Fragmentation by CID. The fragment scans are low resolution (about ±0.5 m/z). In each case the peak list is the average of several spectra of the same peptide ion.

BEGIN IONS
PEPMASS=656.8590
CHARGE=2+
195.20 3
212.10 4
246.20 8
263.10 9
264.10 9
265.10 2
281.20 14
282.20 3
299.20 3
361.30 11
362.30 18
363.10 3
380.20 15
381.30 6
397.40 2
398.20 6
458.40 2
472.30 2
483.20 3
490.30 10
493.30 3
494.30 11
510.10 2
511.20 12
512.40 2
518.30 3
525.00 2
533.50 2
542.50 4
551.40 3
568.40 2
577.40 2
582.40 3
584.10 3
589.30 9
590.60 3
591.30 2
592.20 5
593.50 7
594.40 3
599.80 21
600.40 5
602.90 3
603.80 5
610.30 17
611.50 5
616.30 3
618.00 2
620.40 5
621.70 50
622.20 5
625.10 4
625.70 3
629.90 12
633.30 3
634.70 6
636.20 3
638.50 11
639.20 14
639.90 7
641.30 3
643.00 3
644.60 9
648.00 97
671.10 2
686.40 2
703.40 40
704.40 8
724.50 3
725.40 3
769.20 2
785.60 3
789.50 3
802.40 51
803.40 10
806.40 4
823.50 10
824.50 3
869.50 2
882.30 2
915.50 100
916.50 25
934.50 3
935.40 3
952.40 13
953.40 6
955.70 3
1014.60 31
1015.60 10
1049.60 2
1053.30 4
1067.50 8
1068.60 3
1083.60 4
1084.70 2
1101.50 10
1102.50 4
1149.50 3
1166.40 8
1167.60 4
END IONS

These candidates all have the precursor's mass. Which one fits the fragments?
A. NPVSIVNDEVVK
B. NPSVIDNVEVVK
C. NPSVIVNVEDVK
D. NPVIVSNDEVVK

The answer is C. Matched b and y fragment ions: 16 for A, 14 for B, 22 for C and 11 for D.

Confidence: secure, 99%
Annotation:
- 195.20: b2-NH3
- 212.10: b2
- 246.20: y2
- 281.20: b3-H2O
- 299.20: b3
- 361.30: y3
- 380.20: b4-H2O
- 398.20: b4
- 472.30: y4-H2O
- 483.20: a5
- 490.30: y4
- 493.30: b5-H2O
- 494.30: b5-NH3
- 511.20: b5
- 589.30: y5
- 599.80: y11++
- 610.30: b6
- 648.00: precursor-H2O++
- 686.40: y6-NH3
- 703.40: y6
- 704.40: y6 isotope
- 724.50: b7
- 802.40: y7
- 803.40: y7 isotope
- 806.40: b8-NH3
- 823.50: b8
- 824.50: b8 isotope
- 915.50: y8
- 916.50: y8 isotope
- 934.50: b9-H2O
- 935.40: b9-NH3
- 952.40: b9
- 953.40: b9 isotope
- 1014.60: y9
- 1015.60: y9 isotope
- 1049.60: b10-H2O
- 1067.50: b10
- 1068.60: b10 isotope
- 1083.60: y10-H2O
- 1101.50: y10
- 1102.50: y10 isotope
- 1149.50: b11-NH3
- 1166.40: b11
- 1167.60: b11 isotope